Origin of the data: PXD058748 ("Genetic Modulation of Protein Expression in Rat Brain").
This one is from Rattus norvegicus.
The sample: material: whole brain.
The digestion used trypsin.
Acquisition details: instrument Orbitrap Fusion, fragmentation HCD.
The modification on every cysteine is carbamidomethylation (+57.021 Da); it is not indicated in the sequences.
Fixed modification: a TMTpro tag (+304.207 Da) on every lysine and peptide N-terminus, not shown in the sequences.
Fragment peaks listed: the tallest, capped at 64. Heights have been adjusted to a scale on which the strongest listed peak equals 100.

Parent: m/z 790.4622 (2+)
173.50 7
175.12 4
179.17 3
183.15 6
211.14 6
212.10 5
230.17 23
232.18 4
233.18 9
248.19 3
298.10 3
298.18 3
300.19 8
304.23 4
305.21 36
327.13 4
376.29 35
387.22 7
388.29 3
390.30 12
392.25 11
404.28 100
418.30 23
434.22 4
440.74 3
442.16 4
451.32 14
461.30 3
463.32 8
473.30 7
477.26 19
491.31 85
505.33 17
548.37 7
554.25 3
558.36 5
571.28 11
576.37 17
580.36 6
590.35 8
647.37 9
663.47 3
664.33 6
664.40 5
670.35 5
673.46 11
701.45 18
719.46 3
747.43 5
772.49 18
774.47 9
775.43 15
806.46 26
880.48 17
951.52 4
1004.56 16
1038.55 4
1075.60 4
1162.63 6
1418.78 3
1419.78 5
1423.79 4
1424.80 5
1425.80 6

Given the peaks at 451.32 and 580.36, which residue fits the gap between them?
With a residue mass of 129.04, glutamate (E) matches the gap of 129.04.

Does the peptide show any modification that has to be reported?
Nope.

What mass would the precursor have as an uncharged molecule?
1578.910 Da, from (m/z − 1.00728) × 2.

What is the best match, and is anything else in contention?
1. ISAPTPEEK [99%]

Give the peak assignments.
451.32 (y1); 580.36 (y2); 806.46 (y4); 1004.56 (y6); 1075.60 (y7); 1162.63 (y8); 418.30 (b1); 505.33 (b2); 576.37 (b3); 774.47 (b5); 558.36 (b3-H2O); 390.30 (a1); 548.37 (a3); 554.25 (int PTPEE); 305.21 (whole tag)

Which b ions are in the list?
b1, b2, b3 and b5.